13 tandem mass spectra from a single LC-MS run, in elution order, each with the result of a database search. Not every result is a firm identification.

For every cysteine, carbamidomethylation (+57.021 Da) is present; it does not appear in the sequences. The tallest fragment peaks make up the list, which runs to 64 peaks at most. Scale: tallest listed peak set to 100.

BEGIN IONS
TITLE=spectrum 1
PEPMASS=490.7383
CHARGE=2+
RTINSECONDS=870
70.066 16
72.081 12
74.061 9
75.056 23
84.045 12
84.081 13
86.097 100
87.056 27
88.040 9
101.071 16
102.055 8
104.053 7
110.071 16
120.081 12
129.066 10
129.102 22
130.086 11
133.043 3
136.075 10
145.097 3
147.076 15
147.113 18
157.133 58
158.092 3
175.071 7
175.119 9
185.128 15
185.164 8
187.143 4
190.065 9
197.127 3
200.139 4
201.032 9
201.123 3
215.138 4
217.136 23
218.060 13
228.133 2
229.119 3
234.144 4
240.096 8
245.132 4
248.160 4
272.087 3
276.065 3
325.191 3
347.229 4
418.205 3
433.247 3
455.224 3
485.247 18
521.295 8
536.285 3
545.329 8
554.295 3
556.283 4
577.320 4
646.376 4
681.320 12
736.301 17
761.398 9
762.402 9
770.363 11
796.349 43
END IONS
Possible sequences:
- ALDCSSSIK: fairly high, 90%
Intensity explained: 43%
What each peak is: immonium L/I = 86.097, a2+ = 157.133, y7+ = 796.349, y1-H2O+ = 129.102, y1+ = 147.113, b2+ = 185.128, immonium K-NH3 = 84.081, y6+ = 681.320, y1-NH3+ = 130.086, immonium D = 88.040, y5+ = 521.295, y3+ = 347.229, immonium C(cam) = 133.043, y8++ = 455.224

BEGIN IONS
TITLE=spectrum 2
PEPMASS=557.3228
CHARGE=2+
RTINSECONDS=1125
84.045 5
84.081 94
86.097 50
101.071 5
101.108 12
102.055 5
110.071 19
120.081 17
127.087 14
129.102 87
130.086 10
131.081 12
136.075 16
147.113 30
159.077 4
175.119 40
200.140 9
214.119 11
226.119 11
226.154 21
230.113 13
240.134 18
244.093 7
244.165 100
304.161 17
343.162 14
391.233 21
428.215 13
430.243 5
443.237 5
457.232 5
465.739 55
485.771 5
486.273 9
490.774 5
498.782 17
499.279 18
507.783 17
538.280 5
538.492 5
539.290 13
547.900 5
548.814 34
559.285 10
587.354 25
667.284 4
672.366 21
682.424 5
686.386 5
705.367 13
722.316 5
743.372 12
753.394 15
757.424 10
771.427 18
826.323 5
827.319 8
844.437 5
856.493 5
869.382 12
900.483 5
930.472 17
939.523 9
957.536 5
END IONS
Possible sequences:
- RIAELVQER: medium, 80%
What each peak is: immonium L/I = 86.097, y1+ = 175.119, parent-NH3++ = 548.814, y2+ = 304.161, b8+ = 939.523, immonium Q = 101.071, b6+ = 682.424, immonium E-H2O = 84.045, immonium E = 102.055, y8+ = 957.536

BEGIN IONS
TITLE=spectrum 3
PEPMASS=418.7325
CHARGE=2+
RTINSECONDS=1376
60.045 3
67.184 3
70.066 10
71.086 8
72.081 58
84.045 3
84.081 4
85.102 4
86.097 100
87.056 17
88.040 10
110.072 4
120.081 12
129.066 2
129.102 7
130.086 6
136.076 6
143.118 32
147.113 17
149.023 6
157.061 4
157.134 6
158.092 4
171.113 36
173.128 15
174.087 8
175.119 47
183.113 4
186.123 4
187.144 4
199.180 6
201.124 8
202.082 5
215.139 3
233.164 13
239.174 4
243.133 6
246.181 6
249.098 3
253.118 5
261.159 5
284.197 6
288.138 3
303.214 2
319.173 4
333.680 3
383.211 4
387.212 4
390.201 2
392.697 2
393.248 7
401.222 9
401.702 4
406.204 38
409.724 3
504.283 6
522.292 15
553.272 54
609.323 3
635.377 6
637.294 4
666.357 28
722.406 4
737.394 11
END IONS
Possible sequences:
- VAIFSSGR: medium, 80%
What each peak is: immonium L/I = 86.097, immonium V = 72.081, y5+ = 553.272, y1+ = 175.119, y4+ = 406.204, b2+ = 171.113, a2+ = 143.118, y6+ = 666.357, int. IF-CO = 233.164, immonium F = 120.081, y7+ = 737.394, b3+ = 284.197, int. IF = 261.159, y3+ = 319.173, y1-NH3+ = 158.092, y6++ = 333.680, immonium S = 60.045

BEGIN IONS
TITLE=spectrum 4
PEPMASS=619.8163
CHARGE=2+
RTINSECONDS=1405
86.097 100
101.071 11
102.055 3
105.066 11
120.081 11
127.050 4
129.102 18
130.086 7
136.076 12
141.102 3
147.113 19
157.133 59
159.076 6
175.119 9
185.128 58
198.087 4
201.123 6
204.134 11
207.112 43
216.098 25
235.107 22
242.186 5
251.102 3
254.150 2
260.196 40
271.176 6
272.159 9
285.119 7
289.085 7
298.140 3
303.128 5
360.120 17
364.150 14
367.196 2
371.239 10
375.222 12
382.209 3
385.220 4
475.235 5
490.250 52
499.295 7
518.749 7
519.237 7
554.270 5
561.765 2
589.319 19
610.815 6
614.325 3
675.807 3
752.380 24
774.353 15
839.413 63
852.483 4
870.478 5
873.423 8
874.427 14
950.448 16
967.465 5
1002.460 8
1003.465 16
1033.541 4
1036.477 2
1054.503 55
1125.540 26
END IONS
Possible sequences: no peptide assigned
Some peaks fit a peptide that may have been co-isolated: SFEVCDQPVR (2+, m/z 618.79): y1+ = 175.119, b2+ = 235.107, b3+ = 364.150, y3+ = 371.239, y4+ = 499.295, y5+ = 614.325, y6+ = 774.353, y7+ = 873.423

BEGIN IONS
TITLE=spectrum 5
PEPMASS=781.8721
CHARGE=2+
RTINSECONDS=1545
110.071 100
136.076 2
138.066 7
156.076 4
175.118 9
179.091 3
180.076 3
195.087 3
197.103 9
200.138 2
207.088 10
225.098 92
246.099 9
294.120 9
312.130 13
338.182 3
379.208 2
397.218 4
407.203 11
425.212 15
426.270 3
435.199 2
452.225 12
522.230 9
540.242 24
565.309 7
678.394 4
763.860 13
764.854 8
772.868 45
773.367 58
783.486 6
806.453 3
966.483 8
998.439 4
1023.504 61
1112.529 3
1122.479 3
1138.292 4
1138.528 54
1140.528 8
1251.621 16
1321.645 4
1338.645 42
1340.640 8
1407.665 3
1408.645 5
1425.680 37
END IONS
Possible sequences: unknown

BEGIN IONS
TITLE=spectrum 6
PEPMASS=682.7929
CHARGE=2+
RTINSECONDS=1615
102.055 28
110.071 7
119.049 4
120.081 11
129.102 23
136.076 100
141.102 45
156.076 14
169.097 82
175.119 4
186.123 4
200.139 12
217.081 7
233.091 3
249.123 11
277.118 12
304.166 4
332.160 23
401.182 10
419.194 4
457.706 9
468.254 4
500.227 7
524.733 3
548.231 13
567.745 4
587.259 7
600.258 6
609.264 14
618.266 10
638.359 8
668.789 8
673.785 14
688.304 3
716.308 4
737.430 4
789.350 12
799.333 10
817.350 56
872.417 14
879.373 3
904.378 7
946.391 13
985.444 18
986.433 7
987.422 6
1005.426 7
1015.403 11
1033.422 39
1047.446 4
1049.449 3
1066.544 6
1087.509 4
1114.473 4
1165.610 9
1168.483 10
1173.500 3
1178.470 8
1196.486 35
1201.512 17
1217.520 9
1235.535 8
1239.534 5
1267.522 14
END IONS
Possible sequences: no confident match

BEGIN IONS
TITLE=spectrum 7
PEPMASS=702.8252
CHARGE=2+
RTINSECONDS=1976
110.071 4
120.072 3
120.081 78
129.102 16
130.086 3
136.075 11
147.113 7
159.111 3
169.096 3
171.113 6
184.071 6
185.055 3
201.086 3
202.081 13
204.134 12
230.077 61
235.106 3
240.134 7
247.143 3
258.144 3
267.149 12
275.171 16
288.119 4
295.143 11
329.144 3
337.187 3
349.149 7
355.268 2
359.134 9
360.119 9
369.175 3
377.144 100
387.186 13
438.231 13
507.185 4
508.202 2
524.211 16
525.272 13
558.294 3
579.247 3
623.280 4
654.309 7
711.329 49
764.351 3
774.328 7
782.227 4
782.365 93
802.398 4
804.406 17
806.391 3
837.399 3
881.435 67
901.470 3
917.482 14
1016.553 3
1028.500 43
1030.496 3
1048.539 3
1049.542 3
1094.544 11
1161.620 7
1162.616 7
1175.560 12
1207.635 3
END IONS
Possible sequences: no reliable match

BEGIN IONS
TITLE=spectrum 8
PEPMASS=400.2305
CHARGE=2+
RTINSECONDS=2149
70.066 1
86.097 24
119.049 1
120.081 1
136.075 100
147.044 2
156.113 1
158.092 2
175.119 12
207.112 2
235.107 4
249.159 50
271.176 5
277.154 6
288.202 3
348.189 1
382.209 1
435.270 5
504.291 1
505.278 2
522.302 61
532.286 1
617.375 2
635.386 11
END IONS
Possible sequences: none found

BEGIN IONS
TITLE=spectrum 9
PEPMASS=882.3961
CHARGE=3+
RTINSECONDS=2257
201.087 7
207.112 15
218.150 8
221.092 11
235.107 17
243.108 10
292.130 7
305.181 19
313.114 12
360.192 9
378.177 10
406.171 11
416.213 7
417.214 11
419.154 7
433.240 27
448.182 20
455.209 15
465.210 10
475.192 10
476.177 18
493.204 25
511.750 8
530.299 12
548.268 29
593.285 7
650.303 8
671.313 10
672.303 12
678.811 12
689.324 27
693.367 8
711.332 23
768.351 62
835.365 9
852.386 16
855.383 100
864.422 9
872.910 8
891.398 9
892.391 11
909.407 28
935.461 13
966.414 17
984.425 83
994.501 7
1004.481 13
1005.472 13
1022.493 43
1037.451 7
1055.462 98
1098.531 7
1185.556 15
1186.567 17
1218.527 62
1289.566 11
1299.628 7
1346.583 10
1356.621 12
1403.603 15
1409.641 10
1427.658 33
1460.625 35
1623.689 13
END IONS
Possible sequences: no confident match

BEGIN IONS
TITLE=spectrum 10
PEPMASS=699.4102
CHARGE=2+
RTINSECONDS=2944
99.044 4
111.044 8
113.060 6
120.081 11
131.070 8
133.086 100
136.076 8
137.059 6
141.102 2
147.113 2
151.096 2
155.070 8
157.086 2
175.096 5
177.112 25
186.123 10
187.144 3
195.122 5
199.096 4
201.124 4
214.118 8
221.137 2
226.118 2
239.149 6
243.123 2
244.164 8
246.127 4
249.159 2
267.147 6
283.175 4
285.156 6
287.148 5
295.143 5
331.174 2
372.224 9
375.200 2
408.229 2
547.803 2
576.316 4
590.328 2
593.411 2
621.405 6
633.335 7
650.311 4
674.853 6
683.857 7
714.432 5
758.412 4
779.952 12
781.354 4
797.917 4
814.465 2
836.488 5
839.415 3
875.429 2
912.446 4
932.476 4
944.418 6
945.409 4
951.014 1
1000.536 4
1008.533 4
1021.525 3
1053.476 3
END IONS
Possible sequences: no reliable match

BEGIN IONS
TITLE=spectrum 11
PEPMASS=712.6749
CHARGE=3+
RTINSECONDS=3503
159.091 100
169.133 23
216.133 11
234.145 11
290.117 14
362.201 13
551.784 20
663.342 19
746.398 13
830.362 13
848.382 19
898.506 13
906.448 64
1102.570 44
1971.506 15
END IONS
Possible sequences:
- DPYGNTSLWPVGWGMLTNK: fairly high, 90%
Intensity explained: 75%
What each peak is: immonium W = 159.091, y8+ = 906.448, y10+ = 1102.570, y10++ = 551.784, y6+ = 663.342, b8+ = 848.382, b8-H2O+ = 830.362, y3+ = 362.201

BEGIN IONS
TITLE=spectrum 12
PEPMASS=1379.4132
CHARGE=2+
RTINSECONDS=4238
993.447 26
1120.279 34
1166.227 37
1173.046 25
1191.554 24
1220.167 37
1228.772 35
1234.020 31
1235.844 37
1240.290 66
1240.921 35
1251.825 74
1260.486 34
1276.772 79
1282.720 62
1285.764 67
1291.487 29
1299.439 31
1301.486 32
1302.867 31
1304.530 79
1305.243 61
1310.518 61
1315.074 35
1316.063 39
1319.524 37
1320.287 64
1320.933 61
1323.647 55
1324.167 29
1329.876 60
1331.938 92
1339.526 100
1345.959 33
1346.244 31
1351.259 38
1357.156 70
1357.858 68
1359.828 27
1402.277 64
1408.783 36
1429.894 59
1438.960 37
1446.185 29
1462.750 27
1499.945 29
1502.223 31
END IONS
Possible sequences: not identified

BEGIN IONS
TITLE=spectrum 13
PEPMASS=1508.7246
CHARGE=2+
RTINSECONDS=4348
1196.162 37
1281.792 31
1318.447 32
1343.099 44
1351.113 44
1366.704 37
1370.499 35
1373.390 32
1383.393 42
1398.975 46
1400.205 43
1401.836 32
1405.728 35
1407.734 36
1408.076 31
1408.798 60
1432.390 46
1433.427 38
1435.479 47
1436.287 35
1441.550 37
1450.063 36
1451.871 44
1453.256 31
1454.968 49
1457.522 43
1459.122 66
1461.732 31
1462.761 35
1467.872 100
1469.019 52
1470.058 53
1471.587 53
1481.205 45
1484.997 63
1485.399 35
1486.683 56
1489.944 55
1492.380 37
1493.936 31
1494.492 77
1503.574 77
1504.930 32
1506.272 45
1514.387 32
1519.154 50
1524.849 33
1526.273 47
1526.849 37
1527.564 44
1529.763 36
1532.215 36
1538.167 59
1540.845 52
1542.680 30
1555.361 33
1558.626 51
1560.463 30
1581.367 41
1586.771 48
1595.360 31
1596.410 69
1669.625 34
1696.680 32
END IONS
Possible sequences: unassigned

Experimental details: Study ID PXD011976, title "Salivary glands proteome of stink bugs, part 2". Organism of origin: Nezara viridula. Sample conditions: material: salivary glands; sex and stage: mature female; extract: soluble protein extract, trypsin digest. Digested with trypsin. Spectra were acquired on Q Exactive Plus.